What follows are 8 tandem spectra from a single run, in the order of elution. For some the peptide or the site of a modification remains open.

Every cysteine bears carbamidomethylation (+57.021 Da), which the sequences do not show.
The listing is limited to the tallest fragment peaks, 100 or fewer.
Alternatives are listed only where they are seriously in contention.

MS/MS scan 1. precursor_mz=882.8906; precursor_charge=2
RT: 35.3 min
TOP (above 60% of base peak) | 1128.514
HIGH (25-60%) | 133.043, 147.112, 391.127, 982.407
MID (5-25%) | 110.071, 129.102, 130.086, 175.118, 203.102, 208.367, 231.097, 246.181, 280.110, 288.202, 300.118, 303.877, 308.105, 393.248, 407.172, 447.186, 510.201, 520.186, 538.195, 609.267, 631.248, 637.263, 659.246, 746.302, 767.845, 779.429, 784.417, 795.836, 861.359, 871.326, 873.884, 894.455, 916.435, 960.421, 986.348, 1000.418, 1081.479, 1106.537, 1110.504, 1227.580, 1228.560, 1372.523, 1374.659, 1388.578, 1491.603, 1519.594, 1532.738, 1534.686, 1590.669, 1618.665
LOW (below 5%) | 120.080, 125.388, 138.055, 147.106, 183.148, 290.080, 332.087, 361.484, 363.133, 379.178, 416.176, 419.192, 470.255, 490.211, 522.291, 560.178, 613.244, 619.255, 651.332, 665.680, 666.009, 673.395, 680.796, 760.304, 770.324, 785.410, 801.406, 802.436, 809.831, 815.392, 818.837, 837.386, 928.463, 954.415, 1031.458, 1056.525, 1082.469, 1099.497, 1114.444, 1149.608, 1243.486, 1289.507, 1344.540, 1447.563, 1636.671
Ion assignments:
- 1128.51: y9
- 391.13: b3
- 133.04: C(cam) immonium
- 147.11: y1
- 538.20: b4
- 231.10: b2
- 129.10: y1-H2O
- 1227.58: y10
- 203.10: a2
- 308.11: internal CF
- 1374.66: y11
- 986.35: b8
- 767.85: y12++
- 1110.50: y9-H2O
- 1372.52: b11
- 246.18: y2
- 871.33: b7
- 779.43: y6
- 130.09: y1-NH3
- 1534.69: y12
- 407.17: internal CFV
- 873.88: precursor-H2O++
- 280.11: internal CF-CO
- 1618.67: b13
- 393.25: y3
- 510.20: a4
- 1519.59: b12
- 894.46: y7
- 609.27: a5
- 1590.67: a13
- 1491.60: a12
- 637.26: b5
- 520.19: b4-H2O
- 522.29: y4
- 120.08: F immonium
- 1243.49: b10
- 290.08: internal EC
- 1344.54: a11
- 1031.46: y8
- 760.30: b12++
- 619.26: b5-H2O
- 809.83: b13++
- 363.13: a3
- 613.24: b10-H2O++
- 1114.44: b9
- 651.33: y5
Suggested sequence: TECFVPDDKEEFVK + a sodium ion in place of a proton (+21.982 Da) (site open) (0.90)

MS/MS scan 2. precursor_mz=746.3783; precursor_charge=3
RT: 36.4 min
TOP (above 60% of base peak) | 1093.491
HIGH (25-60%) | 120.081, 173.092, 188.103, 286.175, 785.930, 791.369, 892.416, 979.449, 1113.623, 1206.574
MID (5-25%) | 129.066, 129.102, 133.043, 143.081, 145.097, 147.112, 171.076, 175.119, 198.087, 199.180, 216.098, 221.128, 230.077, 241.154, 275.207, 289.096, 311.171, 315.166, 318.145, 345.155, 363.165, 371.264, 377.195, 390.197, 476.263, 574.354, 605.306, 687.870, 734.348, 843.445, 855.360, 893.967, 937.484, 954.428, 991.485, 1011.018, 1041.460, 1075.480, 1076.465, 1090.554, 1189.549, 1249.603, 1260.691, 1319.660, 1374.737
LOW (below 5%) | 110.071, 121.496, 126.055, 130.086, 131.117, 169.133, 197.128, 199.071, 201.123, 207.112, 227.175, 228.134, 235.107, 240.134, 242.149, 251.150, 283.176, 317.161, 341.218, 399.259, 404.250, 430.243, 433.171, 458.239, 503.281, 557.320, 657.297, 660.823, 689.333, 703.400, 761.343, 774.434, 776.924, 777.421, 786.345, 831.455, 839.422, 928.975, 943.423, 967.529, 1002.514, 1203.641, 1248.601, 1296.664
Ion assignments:
- 785.93: y14++
- 120.08: F immonium
- 1113.62: y10
- 188.10: a2
- 216.10: b2
- 129.10: y1-H2O
- 937.48: y17++
- 1011.02: y18++
- 311.17: internal PVN
- 198.09: b2-H2O
- 275.21: y2
- 147.11: y1
- 1260.69: y11
- 893.97: y16++
- 345.16: b3-H2O
- 1374.74: y12
- 687.87: y12++
- 843.45: y15++
- 363.17: b3
- 574.35: y5
- 774.43: y7
- 130.09: y1-NH3
- 777.42: y14-NH3++
- 1002.51: y18-NH3++
- 776.92: y14-H2O++
- 928.98: y17-NH3++
- 458.24: internal PVNF
- 199.07: b2-NH3
- 557.32: y10++
- 404.25: y3
- 433.17: b4-NH3
- 703.40: y6
Suggested sequence: NTFSTDPVNFPNKAEGLEKK at M+1 (0.99)
Matched intensity: 33%; Bonds covered: 14 of 19

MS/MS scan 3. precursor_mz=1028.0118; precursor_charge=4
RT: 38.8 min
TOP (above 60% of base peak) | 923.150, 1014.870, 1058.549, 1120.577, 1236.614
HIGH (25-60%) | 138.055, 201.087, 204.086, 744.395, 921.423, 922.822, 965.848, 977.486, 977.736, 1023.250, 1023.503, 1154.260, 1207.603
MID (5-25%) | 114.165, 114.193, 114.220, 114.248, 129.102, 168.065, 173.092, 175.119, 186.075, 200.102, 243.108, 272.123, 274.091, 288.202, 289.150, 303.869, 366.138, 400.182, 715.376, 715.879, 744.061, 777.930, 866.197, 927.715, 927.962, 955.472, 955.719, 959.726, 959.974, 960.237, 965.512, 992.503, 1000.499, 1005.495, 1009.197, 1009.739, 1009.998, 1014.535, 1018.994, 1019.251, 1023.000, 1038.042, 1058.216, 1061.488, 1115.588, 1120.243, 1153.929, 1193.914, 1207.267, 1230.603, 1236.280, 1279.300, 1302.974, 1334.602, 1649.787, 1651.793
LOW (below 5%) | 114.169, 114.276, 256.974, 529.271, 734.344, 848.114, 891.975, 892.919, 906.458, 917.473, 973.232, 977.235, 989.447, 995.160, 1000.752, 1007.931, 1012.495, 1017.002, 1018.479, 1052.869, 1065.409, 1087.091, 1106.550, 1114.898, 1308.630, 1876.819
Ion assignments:
- 923.15: y25+++ iso1
- 1014.87: y27+++ iso1
- 1236.61: y32+++ iso1
- 1058.55: y28+++ iso1
- 1120.58: y29+++ iso1
- 1154.26: y30+++ iso1
- 922.82: y25+++
- 1023.50: precursor-NH3++++ iso2
- 965.85: y26+++ iso1
- 977.74: y34++++ iso2
- 977.49: y34++++ iso1
- 1207.60: y31+++ iso1
- 1023.25: precursor-NH3++++ iso1
- 744.40: y20+++ iso1
- 201.09: b2
- 175.12: y1
- 1023.00: precursor-NH3++++
- 1014.54: y27+++
- 1058.22: y28+++
- 744.06: y20+++
- 715.88: y13-H2O++
- 173.09: a2
- 965.51: y26+++
- 1115.59: y20++
- 272.12: b3
- 1207.27: y31+++
- 1120.24: y29+++
- 1153.93: y30+++
- 1236.28: y32+++
- 400.18: b4
- 1065.41: b9
- 1876.82: b16
- 529.27: y5
- 977.24: y34++++
Suggested sequence: AEAQSCTWMFKPQPVDRPVGSREQHLQVSQVPAGER at M+3 (0.90)
Matched intensity: 60%; Bonds covered: 13 of 35

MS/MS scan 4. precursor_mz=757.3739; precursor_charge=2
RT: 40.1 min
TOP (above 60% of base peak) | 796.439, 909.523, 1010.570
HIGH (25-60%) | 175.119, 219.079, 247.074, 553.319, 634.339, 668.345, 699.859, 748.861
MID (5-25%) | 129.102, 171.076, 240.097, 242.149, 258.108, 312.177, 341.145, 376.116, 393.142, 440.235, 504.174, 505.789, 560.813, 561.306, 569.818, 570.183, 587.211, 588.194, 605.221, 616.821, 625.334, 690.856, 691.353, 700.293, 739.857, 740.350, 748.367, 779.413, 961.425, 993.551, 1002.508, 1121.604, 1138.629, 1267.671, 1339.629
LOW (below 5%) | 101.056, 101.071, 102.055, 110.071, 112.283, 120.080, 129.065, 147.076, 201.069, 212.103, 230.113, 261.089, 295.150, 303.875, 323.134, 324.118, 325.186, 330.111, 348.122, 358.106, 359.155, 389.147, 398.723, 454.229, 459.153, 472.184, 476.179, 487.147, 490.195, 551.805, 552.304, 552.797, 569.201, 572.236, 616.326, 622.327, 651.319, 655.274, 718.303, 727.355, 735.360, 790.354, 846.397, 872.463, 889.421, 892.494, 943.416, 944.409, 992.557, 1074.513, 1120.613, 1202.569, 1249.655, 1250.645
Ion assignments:
- 796.44: y6
- 1010.57: y8
- 909.52: y7
- 668.35: y5
- 553.32: y4
- 748.86: precursor-NH3++
- 699.86: y11++
- 175.12: y1
- 634.34: y10++
- 247.07: b2
- 219.08: a2
- 748.37: precursor-H2O++
- 376.12: b3
- 561.31: y9-NH3++
- 1138.63: y9
- 569.82: y9++
- 587.21: b5-H2O
- 312.18: y2
- 625.33: y10-H2O++
- 440.24: y3
- 961.43: b8
- 605.22: b5
- 560.81: y9-H2O++
- 1267.67: y10
- 258.11: internal EQ
- 700.29: b6-H2O
- 504.17: b4
- 240.10: internal EQ-H2O
- 341.15: internal EQT-H2O
- 1121.60: y9-NH3
- 505.79: y8++
- 1339.63: b11
- 242.15: internal LQ
- 588.19: b5-NH3
- 993.55: y8-NH3
- 779.41: y6-NH3
- 691.35: y11-NH3++
- 690.86: y11-H2O++
- 110.07: H immonium
- 212.10: internal QT-H2O
- 101.07: Q immonium
- 1202.57: b10
- 230.11: internal QT
- 1074.51: b9
- 359.16: internal EQT
- 1120.61: y9-H2O
- 102.06: E immonium
- 358.11: b3-H2O
- 651.32: y5-NH3
- 348.12: a3
- 1250.65: y10-NH3
- 398.72: y6++
- 295.15: y2-NH3
- 992.56: y8-H2O
- 718.30: b6
- 490.20: internal MEQT
- 261.09: internal ME
- 846.40: b7
- 476.18: a4
- 943.42: b8-H2O
- 1249.66: y10-H2O
- 389.15: internal MEQ
- 487.15: b4-NH3
- 892.49: y7-NH3
Suggested sequence: N[Deamidated]MEQTIKDLQHR (0.99)
Matched intensity: 86%; Bonds covered: 11 of 11

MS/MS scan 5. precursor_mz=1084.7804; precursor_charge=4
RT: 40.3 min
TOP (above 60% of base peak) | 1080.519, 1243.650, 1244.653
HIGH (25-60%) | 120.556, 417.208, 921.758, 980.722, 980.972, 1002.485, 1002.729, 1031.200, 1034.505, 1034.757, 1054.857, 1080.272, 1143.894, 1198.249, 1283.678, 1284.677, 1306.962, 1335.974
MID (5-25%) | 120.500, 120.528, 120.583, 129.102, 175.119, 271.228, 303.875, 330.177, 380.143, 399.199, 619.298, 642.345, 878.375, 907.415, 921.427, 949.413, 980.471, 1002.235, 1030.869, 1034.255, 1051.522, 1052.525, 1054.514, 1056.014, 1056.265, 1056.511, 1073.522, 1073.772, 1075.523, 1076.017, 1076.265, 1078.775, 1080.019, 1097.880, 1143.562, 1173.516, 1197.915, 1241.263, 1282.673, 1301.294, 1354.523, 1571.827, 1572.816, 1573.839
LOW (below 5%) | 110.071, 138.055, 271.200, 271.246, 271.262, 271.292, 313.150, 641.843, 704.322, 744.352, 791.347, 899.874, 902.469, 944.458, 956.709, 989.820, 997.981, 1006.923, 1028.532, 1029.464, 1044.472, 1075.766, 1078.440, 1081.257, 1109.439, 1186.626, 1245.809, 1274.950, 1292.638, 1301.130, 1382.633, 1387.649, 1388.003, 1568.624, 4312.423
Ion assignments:
- 1080.52: precursor-NH3++++ iso1
- 1080.27: precursor-NH3++++
- 1306.96: y33+++
- 1335.97: y34+++
- 1143.89: y29+++ iso1
- 1002.73: y34++++ iso2
- 1198.25: y30+++ iso1
- 1054.86: y27+++
- 1002.49: y34++++ iso1
- 417.21: b4
- 1034.51: y35++++ iso1
- 1034.76: y35++++ iso2
- 1056.27: y36++++ iso1
- 1143.56: y29+++
- 175.12: y1
- 1056.51: y36++++ iso2
- 1197.92: y30+++
- 330.18: b3
- 1080.02: precursor-H2O++++
- 1034.26: y35++++
- 1097.88: y28+++
- 1002.24: y34++++
- 399.20: b4-H2O
- 1173.52: b10
- 1056.01: y36++++
- 907.42: b8
- 110.07: H immonium
- 313.15: b3-NH3
- 744.35: b7
- 1044.47: b9
- 944.46: y8
- 1387.65: b36+++
Suggested sequence: NSKSPTEYHEPVYANPFYRPTTPQRETVTPGPNFQER at M+1 (0.55)

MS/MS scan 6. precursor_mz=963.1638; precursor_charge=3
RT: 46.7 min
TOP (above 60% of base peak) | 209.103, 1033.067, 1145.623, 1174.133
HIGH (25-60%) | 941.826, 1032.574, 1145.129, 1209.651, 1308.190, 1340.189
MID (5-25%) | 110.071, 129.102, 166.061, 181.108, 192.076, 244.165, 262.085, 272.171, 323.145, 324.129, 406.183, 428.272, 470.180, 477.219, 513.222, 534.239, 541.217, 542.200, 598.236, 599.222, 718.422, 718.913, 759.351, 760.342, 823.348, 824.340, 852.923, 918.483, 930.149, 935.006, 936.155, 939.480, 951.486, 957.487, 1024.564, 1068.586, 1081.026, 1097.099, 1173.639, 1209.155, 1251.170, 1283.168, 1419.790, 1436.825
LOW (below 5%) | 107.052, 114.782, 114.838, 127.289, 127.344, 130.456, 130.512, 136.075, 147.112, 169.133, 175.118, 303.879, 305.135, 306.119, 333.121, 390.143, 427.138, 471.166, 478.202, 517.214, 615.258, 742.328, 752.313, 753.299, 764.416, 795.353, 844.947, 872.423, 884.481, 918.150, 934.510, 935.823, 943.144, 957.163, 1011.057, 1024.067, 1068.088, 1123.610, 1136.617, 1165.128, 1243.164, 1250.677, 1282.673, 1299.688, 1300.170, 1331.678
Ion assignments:
- 1033.07: y18++
- 1174.13: y22++
- 1145.62: y21++
- 209.10: b2
- 1209.65: y23++
- 941.83: precursor-CH4SO+++
- 1308.19: y25-CH4SO++
- 1340.19: y25++
- 718.91: y12++
- 323.15: b3
- 1251.17: y24-CH4SO++
- 1283.17: y24++
- 470.18: b4
- 823.35: b9
- 598.24: b6
- 541.22: b5
- 957.49: precursor-NH3+++
- 1068.59: y19++
- 1097.10: y20++
- 935.01: y16++
- 110.07: H immonium
- 939.48: y26+++
- 262.09: internal NM[Oxidation]
- 181.11: a2
- 759.35: b9-CH4SO
- 1436.83: y12
- 534.24: b6-CH4SO
- 272.17: y2
- 428.27: y3
- 477.22: b5-CH4SO
- 1419.79: y12-NH3
- 1024.56: y18-H2O++ iso1
- 406.18: b4-CH4SO
- 513.22: a5
- 306.12: b3-NH3
- 305.14: b3-H2O
- 175.12: y1
- 957.16: precursor-H2O+++
- 795.35: a9
- 1165.13: y22-H2O++
- 884.48: y15++
- 1331.68: y25-NH3++
- 1136.62: y21-H2O++
- 752.31: b8
- 333.12: internal NM[Oxidation]A
- 390.14: internal NM[Oxidation]AG
- 1024.07: y18-H2O++
Suggested sequence: AHNM[Oxidation]AGPGAPVTTTEPVTVQ[Deamidated]EILQRPR (0.50); AHNM[Oxidation]AGPGAPVTTTEPVTVQEILQ[Deamidated]RPR (0.45)
The peaks do not settle the modification site.

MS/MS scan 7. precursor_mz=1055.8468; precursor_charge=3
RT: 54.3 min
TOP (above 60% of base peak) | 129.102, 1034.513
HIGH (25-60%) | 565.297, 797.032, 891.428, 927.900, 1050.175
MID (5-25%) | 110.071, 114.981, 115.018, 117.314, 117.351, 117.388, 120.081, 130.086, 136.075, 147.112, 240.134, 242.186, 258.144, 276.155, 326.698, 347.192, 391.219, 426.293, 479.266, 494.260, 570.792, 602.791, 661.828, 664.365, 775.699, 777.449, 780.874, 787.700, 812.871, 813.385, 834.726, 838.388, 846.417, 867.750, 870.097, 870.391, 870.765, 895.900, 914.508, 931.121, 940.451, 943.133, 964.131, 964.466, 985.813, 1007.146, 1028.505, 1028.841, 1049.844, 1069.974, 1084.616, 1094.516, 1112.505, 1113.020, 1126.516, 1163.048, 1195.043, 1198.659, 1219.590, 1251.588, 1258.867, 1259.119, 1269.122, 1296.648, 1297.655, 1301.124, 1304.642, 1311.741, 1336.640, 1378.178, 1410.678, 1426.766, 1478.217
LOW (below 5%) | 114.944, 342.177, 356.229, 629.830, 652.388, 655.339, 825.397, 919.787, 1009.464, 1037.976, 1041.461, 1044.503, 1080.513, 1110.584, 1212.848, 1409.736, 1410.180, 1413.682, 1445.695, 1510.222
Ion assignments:
- 1034.51: precursor-CH4SO+++
- 129.10: y1-H2O
- 565.30: y5
- 927.90: b14++
- 1050.18: precursor-NH3+++
- 110.07: H immonium
- 494.26: y4
- 664.37: y6
- 147.11: y1
- 347.19: y3
- 276.16: y2
- 870.39: b13++
- 1126.52: b18++
- 258.14: y2-H2O
- 1311.74: y12
- 914.51: y8
- 130.09: y1-NH3
- 1049.84: precursor-H2O+++
- 1426.77: y13
- 777.45: y7
- 1195.04: b19++
- 602.79: b9++
- 1069.97: b17++
- 1336.64: b22++
- 1251.59: b20++
- 1410.68: b23++ iso1
- 1301.12: b21++
- 812.87: b12++
- 426.29: b3
- 326.70: b5++
- 391.22: b6++
- 120.08: F immonium
- 1198.66: y11
- 1084.62: y10
- 1510.22: b25++
- 1445.70: b24++
- 652.39: b5
- 1409.74: y13-NH3
- 1041.46: b16++
- 1410.18: b23++
Suggested sequence: RLRPEEM[Oxidation]FETW[Trp->Kynurenin]EDDLNGIHIVAFAEK (0.85)
Matched intensity: 55%; Bonds covered: 18 of 25

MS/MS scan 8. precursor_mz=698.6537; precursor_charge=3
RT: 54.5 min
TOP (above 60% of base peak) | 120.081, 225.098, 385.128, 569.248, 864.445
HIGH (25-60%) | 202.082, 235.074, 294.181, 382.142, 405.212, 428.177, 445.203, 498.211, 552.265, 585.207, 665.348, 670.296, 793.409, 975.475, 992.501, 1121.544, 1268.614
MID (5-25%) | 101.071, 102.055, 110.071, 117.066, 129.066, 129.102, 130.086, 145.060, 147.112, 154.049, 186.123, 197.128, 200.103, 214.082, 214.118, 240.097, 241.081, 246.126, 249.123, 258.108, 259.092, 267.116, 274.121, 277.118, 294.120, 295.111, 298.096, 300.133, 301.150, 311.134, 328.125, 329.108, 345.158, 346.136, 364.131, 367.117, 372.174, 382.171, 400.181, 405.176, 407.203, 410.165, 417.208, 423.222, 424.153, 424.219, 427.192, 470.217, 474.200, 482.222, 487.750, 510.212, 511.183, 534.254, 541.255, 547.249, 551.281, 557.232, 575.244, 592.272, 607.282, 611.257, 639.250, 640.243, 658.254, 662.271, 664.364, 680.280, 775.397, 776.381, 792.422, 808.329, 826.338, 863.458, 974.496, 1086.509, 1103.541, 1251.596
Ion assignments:
- 120.08: F immonium
- 864.45: y7
- 992.50: y8
- 294.18: y2
- 665.35: y5
- 552.27: y4
- 975.48: y8-NH3
- 1268.61: y10
- 793.41: y6
- 445.20: b5
- 382.14: internal FSM[Oxidation]
- 428.18: b5-NH3
- 1121.54: y9
- 235.07: internal SM[Oxidation]
- 405.21: y3-H2O
- 202.08: internal SN
- 147.11: y1
- 129.10: y1-H2O
- 102.06: E immonium
- 423.22: y3
- 776.38: y6-NH3
- 534.25: y4-H2O
- 277.12: internal FE
- 775.40: y6-H2O
- 101.07: Q immonium
- 145.06: b2
- 200.10: internal QA
- 417.21: a5
- 130.09: y1-NH3
- 328.13: b4-H2O
- 346.14: b4
- 511.18: internal SM[Oxidation]FE
- 364.13: internal FSM[Oxidation]-H2O
- 974.50: y8-H2O
- 427.19: b5-H2O
- 214.08: b3-H2O
- 826.34: b8
- 117.07: a2
- 259.09: internal Q[Deamidated]E
- 249.12: internal FE-CO
- 424.15: internal M[Oxidation]FE
- 1103.54: y9-H2O
- 295.11: internal M[Oxidation]F
- 592.27: b6
- 267.12: internal M[Oxidation]F-CO
- 186.12: internal NV-CO
- 301.15: internal SNV
- 214.12: internal NV
- 240.10: internal EQ-H2O
- 575.24: b6-NH3
- 405.18: internal FEQ
- 1251.60: y10-NH3
- 372.17: internal IQ[Deamidated]E
- 258.11: internal EQ
- 329.11: b4-NH3
- 241.08: internal Q[Deamidated]E-H2O
- 808.33: b8-H2O
- 662.27: b7-NH3
- 487.75: y8-H2O++
Suggested sequence: GSSNVFSM[Oxidation]FEQAQIQ[Deamidated]EFK (0.95)
Matched intensity: 60%; Bonds covered: 14 of 17

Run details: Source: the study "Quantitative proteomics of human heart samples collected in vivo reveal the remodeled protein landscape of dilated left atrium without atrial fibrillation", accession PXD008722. organism=Homo sapiens. Sample conditions: material: right atrium biopsy; clinical group: mitral valve regurgitation; fraction: 12. Digestion enzyme: trypsin. Fragment spectra were generated by HCD and measured on Q Exactive.